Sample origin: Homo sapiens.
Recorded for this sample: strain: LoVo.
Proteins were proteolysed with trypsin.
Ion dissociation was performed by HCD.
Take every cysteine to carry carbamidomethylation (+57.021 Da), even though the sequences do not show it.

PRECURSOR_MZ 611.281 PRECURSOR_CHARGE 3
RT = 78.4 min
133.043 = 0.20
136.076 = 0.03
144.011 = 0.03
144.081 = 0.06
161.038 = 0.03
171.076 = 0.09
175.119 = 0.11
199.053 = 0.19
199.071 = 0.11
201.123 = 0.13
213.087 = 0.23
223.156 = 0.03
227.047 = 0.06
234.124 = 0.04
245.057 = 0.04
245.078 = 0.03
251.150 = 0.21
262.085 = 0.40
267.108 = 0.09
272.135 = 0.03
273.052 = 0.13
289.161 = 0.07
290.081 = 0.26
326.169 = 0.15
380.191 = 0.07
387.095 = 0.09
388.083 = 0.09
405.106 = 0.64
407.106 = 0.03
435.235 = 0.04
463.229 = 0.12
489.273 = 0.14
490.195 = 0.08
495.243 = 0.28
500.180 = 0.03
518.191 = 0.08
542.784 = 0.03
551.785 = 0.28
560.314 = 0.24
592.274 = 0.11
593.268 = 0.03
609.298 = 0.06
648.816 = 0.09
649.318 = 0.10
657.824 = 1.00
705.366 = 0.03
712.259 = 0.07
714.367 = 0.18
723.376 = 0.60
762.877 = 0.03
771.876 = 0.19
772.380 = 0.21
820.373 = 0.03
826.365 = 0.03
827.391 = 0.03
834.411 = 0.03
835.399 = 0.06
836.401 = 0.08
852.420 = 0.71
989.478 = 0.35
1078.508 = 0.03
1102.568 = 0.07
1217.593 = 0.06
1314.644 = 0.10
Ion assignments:
y(1)	175.12
y(2)	289.16
y(4)	489.27
y(5)	560.31
y(6)	723.38
y(7)	852.42
y(8)	989.48
y(8)^2	495.24
y(9)	1102.57
y(9)^2	551.79
y(10)	1217.59
y(10)^2	609.30
y(11)	1314.64
y(11)^2	657.82
y(12)^2	714.37
y(13)^2	771.88
y(14)^2	836.40
b(2)	290.08
b(3)	405.11
b(4)	518.19
y(2)-NH3	272.14
y(6)-H2O	705.37
y(7)-H2O	834.41
y(7)-NH3	835.40
y(9)-H2O^2	542.78
y(11)-H2O^2	648.82
y(13)-H2O^2	762.88
y(14)-H2O^2	827.39
b(3)-H2O	387.10
b(4)-H2O	500.18
b(6)-H2O	712.26
a(1)	133.04
a(2)	262.09
a(4)	490.20
internal SI	201.12
internal PD	213.09
internal LH-CO	223.16
internal ED	245.08
internal LH	251.15
internal HE	267.11
internal DLP	326.17
internal LHE	380.19
internal PDLH	463.23
internal PDLHE	592.27
imm Y	136.08
y(11)-H2O^2 13C	649.32
y(13)^2 13C	772.38
Assignment: CEDLPDLHEYASINR (prob. 0.99)
Bonds covered: 13 of 14; From protein: Enhancer of polycomb homolog 1 (EPC1, Q9H2F5); Species: Homo sapiens